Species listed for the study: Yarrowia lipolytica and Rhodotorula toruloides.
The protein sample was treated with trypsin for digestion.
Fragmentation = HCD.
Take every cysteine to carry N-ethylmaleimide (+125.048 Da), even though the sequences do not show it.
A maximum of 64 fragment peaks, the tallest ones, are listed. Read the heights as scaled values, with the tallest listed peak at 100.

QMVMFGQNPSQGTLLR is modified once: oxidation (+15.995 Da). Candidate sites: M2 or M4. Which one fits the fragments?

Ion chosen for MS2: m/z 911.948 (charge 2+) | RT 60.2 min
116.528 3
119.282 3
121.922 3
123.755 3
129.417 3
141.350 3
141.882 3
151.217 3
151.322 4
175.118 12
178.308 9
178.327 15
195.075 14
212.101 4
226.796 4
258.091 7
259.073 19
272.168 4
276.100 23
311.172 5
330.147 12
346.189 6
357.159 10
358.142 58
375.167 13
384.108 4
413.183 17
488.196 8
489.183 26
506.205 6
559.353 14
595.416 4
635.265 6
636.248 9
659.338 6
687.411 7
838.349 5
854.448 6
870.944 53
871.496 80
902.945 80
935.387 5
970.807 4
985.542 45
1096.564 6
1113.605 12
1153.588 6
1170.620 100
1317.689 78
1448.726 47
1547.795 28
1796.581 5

There is a fit between b2 at 276.100, y13 at 1448.726 and y14 at 1547.795 and M2, and none between b2 at 276.100, y13 at 1448.726 and y14 at 1547.795 and M4. The modification lies on M2, hence QM[Oxidation]VMFGQNPSQGTLLR.

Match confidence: very high
Annotation:
  175.12 y1
  212.10 b2-CH4SO
  258.09 b2-H2O
  259.07 b2-NH3
  276.10 b2
  311.17 b3-CH4SO
  357.16 b3-H2O
  358.14 b3-NH3
  375.17 b3
  488.20 b4-H2O
  489.18 b4-NH3
  506.21 b4
  559.35 y5
  635.27 b5-H2O
  636.25 b5-NH3
  659.34 y12 2+
  687.41 y6
  838.35 b7
  871.50 y8
  902.95 prec-H2O 2+
  985.54 y9
  1096.56 y10-NH3
  1113.61 y10
  1153.59 y11-NH3
  1170.62 y11
  1317.69 y12
  1448.73 y13
  1547.80 y14